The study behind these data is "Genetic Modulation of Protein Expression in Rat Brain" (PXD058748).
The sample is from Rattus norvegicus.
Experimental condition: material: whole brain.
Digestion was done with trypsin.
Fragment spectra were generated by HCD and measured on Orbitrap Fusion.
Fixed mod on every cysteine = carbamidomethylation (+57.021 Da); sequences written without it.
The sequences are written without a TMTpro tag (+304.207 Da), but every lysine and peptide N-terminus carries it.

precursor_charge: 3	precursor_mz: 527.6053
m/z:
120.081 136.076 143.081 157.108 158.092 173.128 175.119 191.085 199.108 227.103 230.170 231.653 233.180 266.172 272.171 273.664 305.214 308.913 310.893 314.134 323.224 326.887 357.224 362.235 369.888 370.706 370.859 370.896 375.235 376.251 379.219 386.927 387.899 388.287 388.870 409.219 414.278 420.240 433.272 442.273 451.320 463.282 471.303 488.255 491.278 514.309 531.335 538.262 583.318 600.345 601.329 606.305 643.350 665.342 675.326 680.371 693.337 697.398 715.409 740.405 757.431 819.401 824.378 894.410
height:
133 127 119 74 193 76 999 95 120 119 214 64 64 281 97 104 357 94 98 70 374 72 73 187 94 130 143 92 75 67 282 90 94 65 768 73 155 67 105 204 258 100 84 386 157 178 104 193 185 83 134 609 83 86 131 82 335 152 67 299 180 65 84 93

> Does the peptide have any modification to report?
No, nothing to report.

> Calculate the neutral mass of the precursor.
With 1.00728 as the proton mass, (m/z − 1.00728) × 3 = 1579.794 Da.

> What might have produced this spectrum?
GEDSMPESLRR
Match confidence: firm

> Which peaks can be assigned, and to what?
y(1) = 175.12, y(4) = 531.34, y(4) 2+ = 266.17, y(6) = 757.43, y(6) 2+ = 379.22, y(8) 2+ = 488.26, b(1) = 362.24, b(2) = 491.28, b(3) = 606.31, b(4) = 693.34, b(5) = 824.38, y(1)-H2O = 157.11, y(1)-NH3 = 158.09, y(4)-NH3 = 514.31, y(5)-NH3 = 643.35, y(6)-NH3 = 740.41, y(6)-NH3 2+ = 370.71, b(4)-H2O = 675.33, a(2) = 463.28, a(4) = 665.34, int(PE-CO) = 199.11, int(PE) = 227.10, int(PES) = 314.13, int(SLR) = 357.22, int(PESLR) = 583.32, tag ion = 305.21

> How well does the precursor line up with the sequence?
Error in ppm: -0.5 (calculated m/z 527.6056).

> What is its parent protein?
UDP-glucose 4-epimerase (Gale, P18645), residues 41 to 51.

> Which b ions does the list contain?
b1, b2, b3, b4 and b5.

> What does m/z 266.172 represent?
m/z 266.172, ion y(4) 2+, the last 4 residues (SLRR), charge 2+.